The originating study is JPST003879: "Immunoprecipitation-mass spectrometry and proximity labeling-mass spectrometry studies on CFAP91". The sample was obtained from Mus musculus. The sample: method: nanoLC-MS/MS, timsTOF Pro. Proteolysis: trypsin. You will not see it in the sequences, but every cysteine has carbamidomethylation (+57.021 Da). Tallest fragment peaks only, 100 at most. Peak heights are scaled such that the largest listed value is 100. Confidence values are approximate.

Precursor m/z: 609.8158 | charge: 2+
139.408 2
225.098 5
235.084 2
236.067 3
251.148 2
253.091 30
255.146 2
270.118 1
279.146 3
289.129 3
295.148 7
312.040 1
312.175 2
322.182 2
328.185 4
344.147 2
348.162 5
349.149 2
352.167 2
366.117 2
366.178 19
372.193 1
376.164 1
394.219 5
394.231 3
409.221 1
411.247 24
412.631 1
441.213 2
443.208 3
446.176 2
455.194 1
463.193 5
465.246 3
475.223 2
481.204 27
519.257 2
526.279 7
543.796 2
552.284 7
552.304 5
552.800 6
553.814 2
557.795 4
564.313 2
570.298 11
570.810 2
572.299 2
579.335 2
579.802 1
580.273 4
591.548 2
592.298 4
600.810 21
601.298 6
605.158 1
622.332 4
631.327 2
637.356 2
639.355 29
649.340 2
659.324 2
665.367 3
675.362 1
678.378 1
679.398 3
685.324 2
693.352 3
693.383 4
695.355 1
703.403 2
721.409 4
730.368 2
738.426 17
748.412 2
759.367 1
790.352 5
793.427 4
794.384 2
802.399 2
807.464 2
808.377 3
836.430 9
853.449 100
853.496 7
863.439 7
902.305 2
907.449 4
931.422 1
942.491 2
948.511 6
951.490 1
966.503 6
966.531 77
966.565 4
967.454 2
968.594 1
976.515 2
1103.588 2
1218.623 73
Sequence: DHLDVLDVHR, probability 0.99
PTMs: none; Molecular formula: C52H83N17O17; Monoisotopic mass: 1217.6153 Da; Matched intensity: 76%; Cleavages seen: 8 of 9; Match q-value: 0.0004; Organism: Mus musculus; Measured neutral mass: 1217.617 Da; Residues whose order the peaks leave open: H9-R10
Peak identities: y7 at 853.449; y8 at 966.531; precursor at 1218.623; b2 at 253.091; y5 at 639.355; b4 at 481.204; y3 at 411.247; precursor-H2O(2+) at 600.810; b3 at 366.178; y6 at 738.426; y7-NH3 at 836.430; y4 at 526.279; y2-NH3 at 295.148; y8-H2O at 948.511; y9(2+) iso1 at 552.800; precursor-NH3(2+) at 601.298; y3-NH3 at 394.219; b3-H2O at 348.162; a2 at 225.098; b4-H2O at 463.193; y9(2+) at 552.304; b5 at 580.273; LDV internal at 328.185; b8 at 907.449; y6-NH3 at 721.409; y5-NH3 at 622.332; b7 at 808.377; b6 at 693.352; HLDV internal at 465.246; b2-H2O at 235.084; y9-NH3(2+) at 543.796; HL internal at 251.148; y2 at 312.175; y9 at 1103.588